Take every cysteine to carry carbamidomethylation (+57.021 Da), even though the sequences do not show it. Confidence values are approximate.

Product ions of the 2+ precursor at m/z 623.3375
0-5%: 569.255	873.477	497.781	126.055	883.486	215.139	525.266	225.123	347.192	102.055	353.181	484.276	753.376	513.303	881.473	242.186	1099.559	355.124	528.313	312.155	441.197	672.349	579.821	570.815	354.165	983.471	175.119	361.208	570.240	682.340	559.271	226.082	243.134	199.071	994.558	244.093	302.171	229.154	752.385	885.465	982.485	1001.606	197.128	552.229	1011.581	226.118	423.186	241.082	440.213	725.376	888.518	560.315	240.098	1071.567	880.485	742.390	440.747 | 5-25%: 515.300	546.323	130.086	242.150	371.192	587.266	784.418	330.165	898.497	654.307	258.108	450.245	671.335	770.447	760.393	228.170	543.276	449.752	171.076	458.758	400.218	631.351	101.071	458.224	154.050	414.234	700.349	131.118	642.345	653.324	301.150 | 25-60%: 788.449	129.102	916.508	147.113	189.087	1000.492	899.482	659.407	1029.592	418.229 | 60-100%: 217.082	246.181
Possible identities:
* SEIQELKGDVK (0.99)
Mods: none
Monoisotopic mass: 1244.6612 Da
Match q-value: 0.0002
Order not shown by the fragments: none
Matched peaks: 101.071 [immonium Q] | 102.055 [immonium E] | 129.102 [y1-H2O] | 130.086 [y1-NH3] | 147.113 [y1] | 189.087 [a2] | 199.071 [b2-H2O] | 215.139 [internal-EI-CO] | 217.082 [b2] | 225.123 [internal-EI-H2O] | 228.170 [y2-H2O] | 229.154 [y2-NH3] | 240.098 [internal-QE-H2O] | 242.150 [internal-IQ] | 242.186 [internal-LK] | 243.134 [internal-EI] | 246.181 [y2] | 258.108 [internal-QE] | 301.150 [internal-KGD] | 302.171 [a3] | 312.155 [b3-H2O] | 330.165 [b3] | 353.181 [internal-EIQ-H2O] | 361.208 [y3] | 371.192 [internal-EIQ] | 400.218 [y4-H2O] | 414.234 [internal-LKGD] | 418.229 [y4] | 440.213 [b4-H2O] | 441.197 [b4-NH3] | 449.752 [y8-H2O++] | 450.245 [y8-NH3++] | 458.224 [b4] | 458.758 [y8++] | 484.276 [internal-IQEL] | 515.300 [y9++] | 528.313 [y5-H2O] | 546.323 [y5] | 559.271 [a5] | 569.255 [b5-H2O] | 570.240 [b5-NH3] | 570.815 [y10-H2O++] | 579.821 [y10++] | 587.266 [b5] | 659.407 [y6] | 682.340 [b6-H2O] | 700.349 [b6] | 788.449 [y7] | 885.465 [b8] | 898.497 [y8-H2O] | 899.482 [y8-NH3] | 916.508 [y8] | 982.485 [b9-H2O] | 983.471 [b9-NH3] | 1000.492 [b9] | 1011.581 [y9-H2O] | 1029.592 [y9] | 1071.567 [a10] | 1099.559 [b10]

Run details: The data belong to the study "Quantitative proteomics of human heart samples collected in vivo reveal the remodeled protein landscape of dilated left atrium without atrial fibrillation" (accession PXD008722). The sample was sourced from Homo sapiens. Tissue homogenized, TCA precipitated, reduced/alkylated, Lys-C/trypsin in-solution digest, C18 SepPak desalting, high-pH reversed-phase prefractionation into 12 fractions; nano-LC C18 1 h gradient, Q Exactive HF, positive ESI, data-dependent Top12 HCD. The sample: material: right atrium biopsy; clinical group: mitral valve regurgitation; fraction: 11. Enzyme: trypsin. Peptide fragmentation: HCD.